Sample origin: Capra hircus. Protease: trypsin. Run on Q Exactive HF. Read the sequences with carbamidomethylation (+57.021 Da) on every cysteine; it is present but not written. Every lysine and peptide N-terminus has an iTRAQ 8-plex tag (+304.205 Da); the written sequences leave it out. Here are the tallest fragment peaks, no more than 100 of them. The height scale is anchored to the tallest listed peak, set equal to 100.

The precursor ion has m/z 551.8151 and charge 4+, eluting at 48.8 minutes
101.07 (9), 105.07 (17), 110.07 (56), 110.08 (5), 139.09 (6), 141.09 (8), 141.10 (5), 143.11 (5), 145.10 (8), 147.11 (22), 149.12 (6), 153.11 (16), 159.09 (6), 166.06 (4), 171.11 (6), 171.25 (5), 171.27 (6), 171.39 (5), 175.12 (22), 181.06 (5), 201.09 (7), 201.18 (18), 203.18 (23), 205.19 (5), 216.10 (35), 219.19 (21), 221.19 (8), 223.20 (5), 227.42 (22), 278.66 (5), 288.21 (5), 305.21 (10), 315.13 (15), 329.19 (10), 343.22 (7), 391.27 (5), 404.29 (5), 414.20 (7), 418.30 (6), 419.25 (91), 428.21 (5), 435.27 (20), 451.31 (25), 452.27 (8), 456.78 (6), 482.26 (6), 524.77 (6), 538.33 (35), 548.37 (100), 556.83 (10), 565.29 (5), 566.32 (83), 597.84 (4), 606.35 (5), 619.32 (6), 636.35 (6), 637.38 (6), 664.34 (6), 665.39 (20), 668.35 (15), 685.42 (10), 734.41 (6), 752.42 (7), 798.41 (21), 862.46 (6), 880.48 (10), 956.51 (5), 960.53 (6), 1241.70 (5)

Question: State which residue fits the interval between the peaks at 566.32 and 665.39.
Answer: The match is valine (V): gap 99.07, residue mass 99.07.

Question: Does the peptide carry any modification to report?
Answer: No, none.

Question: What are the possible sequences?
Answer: NFVSQIVAENLHPK
ID confidence: probable, 90%
Other possibilities: nothing close

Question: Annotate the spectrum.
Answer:
- y1, 451.31
- y2, 548.37
- y3, 685.42
- y3++, 343.22
- y5++, 456.78
- y7++, 556.83
- y8++, 606.35
- b1, 419.25
- b2, 566.32
- b3, 665.39
- b4, 752.42
- b5, 880.48
- y8-NH3++, 597.84
- b4-H2O, 734.41
- b5-H2O, 862.46
- a1, 391.27
- a2, 538.33
- VA internal, 171.11
- AE internal, 201.09
- SQ internal, 216.10
- AEN internal, 315.13
- VAEN internal, 414.20
- AENL internal, 428.21
- Imm-Q, 101.07
- Imm-H, 110.07
- cleaved tag, 305.21

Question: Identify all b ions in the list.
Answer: b1, b2, b3, b4 and b5.

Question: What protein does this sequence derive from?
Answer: Torsin (A0A8C2SKC0), residues 116 to 129; number of other genes with the same peptide: 1.

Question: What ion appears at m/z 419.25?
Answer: m/z: 419.25 | Ion: b1 | Description: the first residue (N), charge 1+